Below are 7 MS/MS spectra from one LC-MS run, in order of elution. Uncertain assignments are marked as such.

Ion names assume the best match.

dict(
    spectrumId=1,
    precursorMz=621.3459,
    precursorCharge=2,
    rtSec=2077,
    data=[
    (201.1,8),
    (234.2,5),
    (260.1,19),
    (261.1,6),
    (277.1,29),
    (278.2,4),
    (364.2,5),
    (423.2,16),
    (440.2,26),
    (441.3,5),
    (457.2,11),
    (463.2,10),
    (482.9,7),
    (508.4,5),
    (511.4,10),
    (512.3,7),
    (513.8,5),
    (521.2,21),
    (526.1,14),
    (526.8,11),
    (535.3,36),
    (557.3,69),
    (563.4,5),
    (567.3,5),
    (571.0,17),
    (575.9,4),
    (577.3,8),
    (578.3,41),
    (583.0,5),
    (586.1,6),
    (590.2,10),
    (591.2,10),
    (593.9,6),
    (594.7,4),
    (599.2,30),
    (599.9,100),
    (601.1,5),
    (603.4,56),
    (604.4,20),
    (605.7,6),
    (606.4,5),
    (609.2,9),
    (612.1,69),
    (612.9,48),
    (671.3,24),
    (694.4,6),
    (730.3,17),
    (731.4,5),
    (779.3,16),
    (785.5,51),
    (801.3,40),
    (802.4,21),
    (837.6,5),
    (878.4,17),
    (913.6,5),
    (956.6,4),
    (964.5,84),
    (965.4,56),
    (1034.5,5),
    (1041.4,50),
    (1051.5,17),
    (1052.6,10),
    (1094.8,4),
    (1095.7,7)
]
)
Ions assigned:
m/z 612.1: precursor-H2O(2+)
m/z 785.5: y(7)
m/z 535.3: y(9)(2+)
m/z 440.2: b(4)-NH3
m/z 671.3: y(6)
m/z 1051.5: y(9)-H2O
m/z 571.0: y(10)(2+) or b(5)
m/z 779.3: b(7)-NH3
m/z 457.2: b(4)
m/z 463.2: b(8)(2+)
m/z 1052.6: y(9)-H2O iso1
m/z 1095.7: b(10)
m/z 441.3: b(4)-NH3 iso1
m/z 956.6: y(8)
Putative peptide: TAIK[+43.0058]NPQEAVK
Match probability: 0.85
Other candidates: [+43.0058]-TAIKNPQEAVK, probability 0.05
Theoretical neutral mass: 1240.6776 Da | Residues the ladder does not order: T1-A2, P6-E8, A9-V10

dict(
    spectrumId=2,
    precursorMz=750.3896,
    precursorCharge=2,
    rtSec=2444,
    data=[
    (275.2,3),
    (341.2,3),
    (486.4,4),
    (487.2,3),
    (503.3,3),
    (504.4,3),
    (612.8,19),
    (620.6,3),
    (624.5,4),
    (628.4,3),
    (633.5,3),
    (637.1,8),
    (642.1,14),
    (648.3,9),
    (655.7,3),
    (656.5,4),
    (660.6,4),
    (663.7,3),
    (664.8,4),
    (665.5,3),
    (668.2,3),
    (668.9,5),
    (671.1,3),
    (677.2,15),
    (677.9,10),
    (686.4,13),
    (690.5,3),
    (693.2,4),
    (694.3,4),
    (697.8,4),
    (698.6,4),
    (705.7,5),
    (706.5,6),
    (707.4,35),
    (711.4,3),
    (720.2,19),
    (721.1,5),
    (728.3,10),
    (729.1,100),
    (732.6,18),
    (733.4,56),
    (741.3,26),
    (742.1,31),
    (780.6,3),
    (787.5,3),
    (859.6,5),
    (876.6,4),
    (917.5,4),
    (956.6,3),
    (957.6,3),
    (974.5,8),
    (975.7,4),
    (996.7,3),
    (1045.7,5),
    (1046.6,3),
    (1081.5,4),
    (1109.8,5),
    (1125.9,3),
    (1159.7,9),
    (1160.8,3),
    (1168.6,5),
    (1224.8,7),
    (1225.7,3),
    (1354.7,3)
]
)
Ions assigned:
m/z 741.3: precursor-H2O(2+)
m/z 720.2: b(7)
m/z 642.1: b(11)(2+)
m/z 1159.7: y(10)
m/z 974.5: y(8)
m/z 637.1: y(11)(2+)
m/z 721.1: b(7) iso1
m/z 859.6: b(8)-NH3
m/z 1168.6: b(10)
m/z 1045.7: y(9)
m/z 624.5: y(5)
m/z 975.7: y(8) iso1
m/z 876.6: b(8)
m/z 917.5: y(7)
m/z 1160.8: y(10) iso1
m/z 957.6: y(8)-NH3
m/z 956.6: y(8)-H2O
m/z 1046.6: y(9) iso1
m/z 341.2: b(3)
m/z 780.6: y(6)
Putative peptide: [+43.0058]-ALINAGHRYENAK
Match probability: 0.85
Theoretical neutral mass: 1498.7641 Da | Residues the ladder does not order: A1-L2, Y9-E10, A12-K13

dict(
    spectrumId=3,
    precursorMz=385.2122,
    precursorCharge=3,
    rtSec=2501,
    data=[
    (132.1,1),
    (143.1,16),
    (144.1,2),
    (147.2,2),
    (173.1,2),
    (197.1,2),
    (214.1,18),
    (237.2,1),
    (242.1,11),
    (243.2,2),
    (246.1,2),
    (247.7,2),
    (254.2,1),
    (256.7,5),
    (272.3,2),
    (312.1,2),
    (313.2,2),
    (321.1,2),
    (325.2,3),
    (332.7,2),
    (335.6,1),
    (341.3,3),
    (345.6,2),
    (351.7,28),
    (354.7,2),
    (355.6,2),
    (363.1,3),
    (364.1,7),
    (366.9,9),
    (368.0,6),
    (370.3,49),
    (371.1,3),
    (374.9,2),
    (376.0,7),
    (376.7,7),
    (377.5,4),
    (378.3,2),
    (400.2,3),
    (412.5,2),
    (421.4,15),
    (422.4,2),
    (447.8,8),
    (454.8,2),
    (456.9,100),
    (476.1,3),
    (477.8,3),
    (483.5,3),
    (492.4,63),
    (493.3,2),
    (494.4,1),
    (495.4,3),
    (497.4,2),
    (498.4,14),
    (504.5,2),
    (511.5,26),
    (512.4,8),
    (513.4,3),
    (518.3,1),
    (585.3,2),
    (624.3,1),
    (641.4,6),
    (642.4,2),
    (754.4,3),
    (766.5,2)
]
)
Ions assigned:
m/z 456.9: y(8)(2+)
m/z 492.4: y(9)(2+)
m/z 214.1: a(2)
m/z 143.1: a(1)
m/z 421.4: y(7)(2+)
m/z 242.1: b(2)
m/z 641.4: y(5)
m/z 754.4: y(6)
m/z 400.2: b(4)
m/z 313.2: b(3)
m/z 147.2: y(1)
m/z 454.8: b(8)(2+)
Putative peptide: [+57.0215]-LAASLEEHVK
Match probability: 0.90
Theoretical neutral mass: 1152.6139 Da | Residues the ladder does not order: E6-H8

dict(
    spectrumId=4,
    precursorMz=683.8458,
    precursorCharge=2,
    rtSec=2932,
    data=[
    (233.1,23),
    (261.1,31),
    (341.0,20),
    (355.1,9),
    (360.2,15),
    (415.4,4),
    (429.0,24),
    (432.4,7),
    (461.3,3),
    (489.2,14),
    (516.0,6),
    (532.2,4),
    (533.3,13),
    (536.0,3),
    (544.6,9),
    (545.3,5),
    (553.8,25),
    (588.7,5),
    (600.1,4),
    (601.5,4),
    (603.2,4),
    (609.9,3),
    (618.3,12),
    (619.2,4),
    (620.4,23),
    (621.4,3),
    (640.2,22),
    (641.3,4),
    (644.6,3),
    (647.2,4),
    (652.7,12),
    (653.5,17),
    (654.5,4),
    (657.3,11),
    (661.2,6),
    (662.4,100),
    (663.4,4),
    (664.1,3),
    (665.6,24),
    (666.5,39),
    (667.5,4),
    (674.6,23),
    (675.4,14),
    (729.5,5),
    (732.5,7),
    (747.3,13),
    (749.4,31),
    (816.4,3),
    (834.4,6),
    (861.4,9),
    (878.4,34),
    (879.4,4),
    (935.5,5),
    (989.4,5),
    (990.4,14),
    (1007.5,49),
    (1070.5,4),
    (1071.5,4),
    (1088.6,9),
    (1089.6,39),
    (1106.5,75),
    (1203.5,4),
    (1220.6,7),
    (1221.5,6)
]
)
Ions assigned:
m/z 1106.5: y(9)
m/z 1007.5: y(8)
m/z 1089.6: b(9)-NH3 or y(9)-NH3
m/z 878.4: y(7)
m/z 261.1: y(2) or b(2)
m/z 749.4: y(6)
m/z 553.8: y(9)(2+) or b(9)(2+)
m/z 620.4: y(5)
m/z 233.1: a(2)
m/z 674.6: precursor-H2O(2+)
m/z 360.2: b(3)
m/z 990.4: y(8)-NH3
m/z 489.2: b(4)
m/z 747.3: b(6)
m/z 533.3: y(4)
m/z 618.3: b(5)
m/z 1088.6: b(9)-H2O or y(9)-H2O
m/z 861.4: y(7)-NH3
m/z 432.4: y(3)
m/z 1220.6: b(10)
m/z 1221.5: b(10) iso1
m/z 834.4: b(7)
m/z 989.4: y(8)-H2O
m/z 935.5: b(8)
m/z 729.5: b(6)-H2O
m/z 619.2: b(5) iso1
m/z 603.2: y(5)-NH3
m/z 879.4: y(7) iso1
m/z 1203.5: b(10)-NH3
m/z 461.3: a(4)
m/z 621.4: y(5) iso1
m/z 816.4: b(7)-H2O
Putative peptide: FIVEEESTK[+43.0058]NK
Match probability: 0.85
Theoretical neutral mass: 1365.6776 Da | Residues the ladder does not order: F1-I2, K9-N10

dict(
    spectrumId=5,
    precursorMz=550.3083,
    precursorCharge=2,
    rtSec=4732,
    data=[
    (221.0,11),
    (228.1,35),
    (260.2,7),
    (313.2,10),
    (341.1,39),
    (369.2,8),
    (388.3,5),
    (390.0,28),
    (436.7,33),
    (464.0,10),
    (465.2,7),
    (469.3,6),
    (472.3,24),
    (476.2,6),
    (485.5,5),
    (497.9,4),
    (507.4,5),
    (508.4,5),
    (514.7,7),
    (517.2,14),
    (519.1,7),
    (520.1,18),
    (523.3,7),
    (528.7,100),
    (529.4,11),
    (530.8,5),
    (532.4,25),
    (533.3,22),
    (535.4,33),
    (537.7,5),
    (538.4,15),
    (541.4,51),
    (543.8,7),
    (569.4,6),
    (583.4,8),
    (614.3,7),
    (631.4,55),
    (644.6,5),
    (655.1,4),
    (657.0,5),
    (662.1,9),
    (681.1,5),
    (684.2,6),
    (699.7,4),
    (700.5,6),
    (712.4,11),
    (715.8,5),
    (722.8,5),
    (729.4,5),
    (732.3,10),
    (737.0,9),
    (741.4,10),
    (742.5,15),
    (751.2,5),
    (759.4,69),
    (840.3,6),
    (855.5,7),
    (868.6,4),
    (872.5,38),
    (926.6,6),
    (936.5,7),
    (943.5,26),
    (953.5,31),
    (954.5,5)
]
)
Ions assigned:
m/z 759.4: y(6)
m/z 631.4: y(5)
m/z 541.4: precursor-H2O(2+)
m/z 341.1: b(3)
m/z 872.5: y(7)
m/z 228.1: b(2)
m/z 436.7: y(7)(2+)
m/z 953.5: b(8)
m/z 943.5: y(8)
m/z 472.3: y(8)(2+)
m/z 742.5: y(6)-NH3
m/z 517.2: y(4)
m/z 712.4: b(6)
m/z 741.4: y(6)-H2O
m/z 313.2: a(3)
m/z 583.4: b(5)
m/z 855.5: y(7)-NH3
m/z 260.2: y(2)
m/z 614.3: y(5)-NH3
m/z 936.5: b(8)-NH3
m/z 926.6: y(8)-NH3
m/z 469.3: b(4)
m/z 954.5: b(8) iso1
m/z 388.3: y(3)
Putative peptide: [+43.0058]-LALQNEQLK
Match probability: 0.85
Theoretical neutral mass: 1098.6033 Da | Residues the ladder does not order: none

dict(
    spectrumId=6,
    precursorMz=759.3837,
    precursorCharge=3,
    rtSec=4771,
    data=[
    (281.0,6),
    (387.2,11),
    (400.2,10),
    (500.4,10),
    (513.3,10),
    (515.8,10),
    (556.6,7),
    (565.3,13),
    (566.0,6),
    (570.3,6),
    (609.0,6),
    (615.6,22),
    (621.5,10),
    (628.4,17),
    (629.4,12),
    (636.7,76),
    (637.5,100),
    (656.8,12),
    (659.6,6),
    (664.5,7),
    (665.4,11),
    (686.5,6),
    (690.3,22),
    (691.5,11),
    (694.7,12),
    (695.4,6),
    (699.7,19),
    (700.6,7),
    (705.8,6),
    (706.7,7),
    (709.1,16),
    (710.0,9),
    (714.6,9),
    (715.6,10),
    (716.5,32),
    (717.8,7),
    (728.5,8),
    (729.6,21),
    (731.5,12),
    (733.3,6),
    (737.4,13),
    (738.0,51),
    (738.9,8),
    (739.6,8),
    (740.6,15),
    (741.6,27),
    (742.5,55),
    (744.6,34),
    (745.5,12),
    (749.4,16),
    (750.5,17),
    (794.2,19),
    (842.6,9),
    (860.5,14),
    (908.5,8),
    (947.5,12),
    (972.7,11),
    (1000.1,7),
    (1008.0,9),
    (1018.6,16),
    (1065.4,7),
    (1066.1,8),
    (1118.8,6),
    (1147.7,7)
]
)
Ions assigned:
m/z 690.3: y(6)
m/z 794.2: b(15)(2+)
m/z 1018.6: y(10)
m/z 709.1: b(13)(2+)
m/z 860.5: y(8)
m/z 565.3: b(10)(2+) or y(11)-H2O(2+)
m/z 947.5: y(9)
m/z 731.5: b(7)
m/z 665.4: b(12)(2+)
m/z 972.7: b(18)(2+)
m/z 515.8: b(9)(2+)
m/z 1008.0: b(19)(2+)
m/z 556.6: b(10)-H2O(2+)
m/z 1147.7: y(11)
Putative peptide: SAMRTAIK[+43.0058]QVEASVANNEADK
Match probability: 0.50
Other candidates: [+43.0058]-SAMRTAIKQVEASVANNEADK, probability 0.20

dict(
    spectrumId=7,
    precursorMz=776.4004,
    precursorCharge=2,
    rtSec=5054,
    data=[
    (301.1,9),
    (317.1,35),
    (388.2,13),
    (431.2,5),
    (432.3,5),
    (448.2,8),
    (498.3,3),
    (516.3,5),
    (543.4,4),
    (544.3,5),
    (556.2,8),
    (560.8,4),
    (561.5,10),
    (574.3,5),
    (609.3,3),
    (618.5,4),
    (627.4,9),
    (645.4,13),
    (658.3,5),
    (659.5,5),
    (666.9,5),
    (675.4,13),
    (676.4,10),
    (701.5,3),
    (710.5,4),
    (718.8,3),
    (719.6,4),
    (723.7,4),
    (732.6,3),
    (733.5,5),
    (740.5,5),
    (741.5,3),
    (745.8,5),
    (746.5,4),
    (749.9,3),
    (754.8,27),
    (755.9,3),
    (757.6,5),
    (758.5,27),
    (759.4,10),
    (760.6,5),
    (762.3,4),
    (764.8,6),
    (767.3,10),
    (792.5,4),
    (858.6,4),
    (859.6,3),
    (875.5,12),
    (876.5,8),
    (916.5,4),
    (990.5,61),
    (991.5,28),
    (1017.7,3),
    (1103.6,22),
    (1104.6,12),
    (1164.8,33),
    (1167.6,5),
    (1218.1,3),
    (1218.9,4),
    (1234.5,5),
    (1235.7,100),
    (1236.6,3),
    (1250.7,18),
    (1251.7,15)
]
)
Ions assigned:
m/z 1235.7: b(11)
m/z 317.1: y(3)
m/z 1164.8: b(10)
m/z 388.2: y(4)
m/z 767.3: precursor-H2O(2+)
m/z 627.4: y(11)(2+)
m/z 916.5: b(8)
m/z 792.5: y(7)
m/z 719.6: y(13)(2+)
m/z 1017.7: b(9)
Putative peptide: [+43.0058]-AAIEGFKRTFAPSN
Match probability: 0.70
Other candidates: AAIEGFK[+43.0058]RTFAPSN, probability 0.20

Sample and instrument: The sample comes from Bacillus subtilis subsp. subtilis str. 168. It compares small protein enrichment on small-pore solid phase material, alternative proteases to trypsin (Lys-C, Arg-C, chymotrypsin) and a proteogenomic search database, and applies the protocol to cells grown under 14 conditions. Sample details: strain: 168 trp+; material: cells; extract: Lys-C digest; method: LTQ Orbitrap Elite, CID. The protein sample was treated with trypsin for digestion. Method used for fragmentation: CID. MS2 resolution: low (0.5 m/z tolerance).